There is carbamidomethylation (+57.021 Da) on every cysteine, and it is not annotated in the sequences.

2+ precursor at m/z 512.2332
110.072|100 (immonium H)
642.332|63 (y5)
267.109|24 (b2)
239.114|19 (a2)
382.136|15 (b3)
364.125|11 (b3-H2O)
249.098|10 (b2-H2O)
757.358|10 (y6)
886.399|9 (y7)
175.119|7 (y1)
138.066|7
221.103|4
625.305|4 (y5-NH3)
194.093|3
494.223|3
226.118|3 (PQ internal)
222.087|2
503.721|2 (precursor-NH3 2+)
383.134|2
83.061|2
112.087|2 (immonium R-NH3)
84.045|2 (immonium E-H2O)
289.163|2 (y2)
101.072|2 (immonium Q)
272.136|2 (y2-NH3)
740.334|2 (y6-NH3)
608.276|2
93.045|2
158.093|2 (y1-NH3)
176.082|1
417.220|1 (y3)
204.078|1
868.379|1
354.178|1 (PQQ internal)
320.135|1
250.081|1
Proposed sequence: HEDPQQNR, high, 99%
Modifications: none
Formula: C40H62N16O16
Monoisotopic mass: 1022.4530 Da
Mass error: -1.1 ppm
Explained intensity: 90%
Bonds covered: 6 of 7
Protein's organism: Mus musculus
Order not fixed by the main ion series: P4-Q5

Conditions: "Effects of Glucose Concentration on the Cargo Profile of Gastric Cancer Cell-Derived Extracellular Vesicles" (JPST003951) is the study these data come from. Sample species: Mus musculus. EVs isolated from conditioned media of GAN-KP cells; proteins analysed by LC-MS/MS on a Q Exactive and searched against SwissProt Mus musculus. Recorded for this sample: strain: GAN-KP gastric cancer cells; material: extracellular vesicles from conditioned medium. Enzyme: trypsin. Instrument: Q Exactive.